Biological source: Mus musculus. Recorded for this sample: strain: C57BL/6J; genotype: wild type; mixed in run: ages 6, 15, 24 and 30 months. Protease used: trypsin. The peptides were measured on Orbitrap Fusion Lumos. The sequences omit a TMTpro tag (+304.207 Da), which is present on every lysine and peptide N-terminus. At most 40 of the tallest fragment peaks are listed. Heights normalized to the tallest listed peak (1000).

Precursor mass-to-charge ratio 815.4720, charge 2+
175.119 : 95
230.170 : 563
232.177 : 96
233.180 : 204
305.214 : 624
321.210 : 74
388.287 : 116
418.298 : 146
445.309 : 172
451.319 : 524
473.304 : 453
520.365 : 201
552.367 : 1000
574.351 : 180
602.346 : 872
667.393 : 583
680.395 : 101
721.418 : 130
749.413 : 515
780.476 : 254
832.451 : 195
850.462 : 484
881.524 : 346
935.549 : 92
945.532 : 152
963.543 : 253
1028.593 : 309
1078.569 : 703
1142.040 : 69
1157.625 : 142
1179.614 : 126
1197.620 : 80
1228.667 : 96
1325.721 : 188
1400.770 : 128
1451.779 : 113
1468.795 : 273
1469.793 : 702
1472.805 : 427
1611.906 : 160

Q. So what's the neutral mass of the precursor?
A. 1628.929 Da, which is the difference m/z − 1.00728 multiplied by 2.

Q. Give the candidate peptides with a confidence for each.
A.
1) PAEFTIDTK | 0.99

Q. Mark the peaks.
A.
305.214 cleaved tag
445.309 a(2)+
451.319 y(1)+
473.304 b(2)+
552.367 y(2)+
574.351 a(3)+
602.346 b(3)+
667.393 y(3)+
721.418 a(4)+
749.413 b(4)+
780.476 y(4)+
832.451 b(5)-H2O+
850.462 b(5)+
881.524 y(5)+
935.549 a(6)+
945.532 b(6)-H2O+
963.543 b(6)+
1028.593 y(6)+
1078.569 b(7)+
1157.625 y(7)+
1179.614 b(8)+
1228.667 y(8)+

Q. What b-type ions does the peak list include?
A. b2, b3, b4, b5, b6, b7 and b8.

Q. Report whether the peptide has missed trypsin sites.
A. None present.

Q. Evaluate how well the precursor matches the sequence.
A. Theoretical m/z = 815.4708, thus error = +1.5 ppm.